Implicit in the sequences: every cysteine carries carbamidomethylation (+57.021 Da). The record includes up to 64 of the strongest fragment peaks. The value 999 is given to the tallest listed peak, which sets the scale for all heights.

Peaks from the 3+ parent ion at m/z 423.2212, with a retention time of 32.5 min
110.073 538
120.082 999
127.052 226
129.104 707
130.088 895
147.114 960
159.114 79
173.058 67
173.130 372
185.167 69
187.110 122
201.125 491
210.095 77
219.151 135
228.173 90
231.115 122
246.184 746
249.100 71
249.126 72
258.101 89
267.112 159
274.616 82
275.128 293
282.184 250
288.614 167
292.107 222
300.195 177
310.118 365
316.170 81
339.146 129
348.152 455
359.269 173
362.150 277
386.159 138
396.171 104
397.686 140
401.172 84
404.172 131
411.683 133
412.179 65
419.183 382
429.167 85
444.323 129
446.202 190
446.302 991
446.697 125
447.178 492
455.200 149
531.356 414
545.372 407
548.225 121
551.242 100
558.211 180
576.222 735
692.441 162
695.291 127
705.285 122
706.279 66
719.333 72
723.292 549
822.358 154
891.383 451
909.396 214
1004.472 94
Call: GN[+0.9840]HHEFVSLVK
Posterior probability: 0.99
Other candidates: nothing close
Share of listed intensity explained: 82%
Protein: Vacuolar protein sorting-associated protein 26B (VPS26B, Q4G0F5)
Taxon: Homo sapiens
Precursor neutral mass: 1266.642 Da
Order taken from the database: G1-N2
Peak annotations:
y1: 147.114
y2: 246.184
y3: 359.269
y4: 446.302
y5: 545.372
y6: 692.441
b2: 173.058
b3: 310.118
b4: 447.178
b5: 576.222
b5²⁺: 288.614
b6: 723.292
b6²⁺: 362.150
b7: 822.358
b7²⁺: 411.683
b8: 909.396
b8²⁺: 455.200
y1-H2O: 129.104
y1-NH3: 130.088
y2-H2O: 228.173
b3-H2O: 292.107
b4-H2O: 429.167
b5-H2O: 558.211
b6-H2O: 705.285
b8-H2O: 891.383
b9-H2O: 1004.472
a4: 419.183
a5: 548.225
internal VS-CO: 159.114
internal SL-CO: 173.130
internal VS: 187.110
internal SL: 201.125
internal HE-H2O: 249.100
internal HE: 267.112
internal HH: 275.128
internal VSL-H2O: 282.184
internal VSL: 300.195
internal HHE-H2O: 386.159
internal HHE: 404.172
internal HHEF: 551.242
imm. H: 110.073
imm. F: 120.082

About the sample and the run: The sample under study is from Homo sapiens. Enzyme used for proteolysis: trypsin. Ions fragmented via HCD.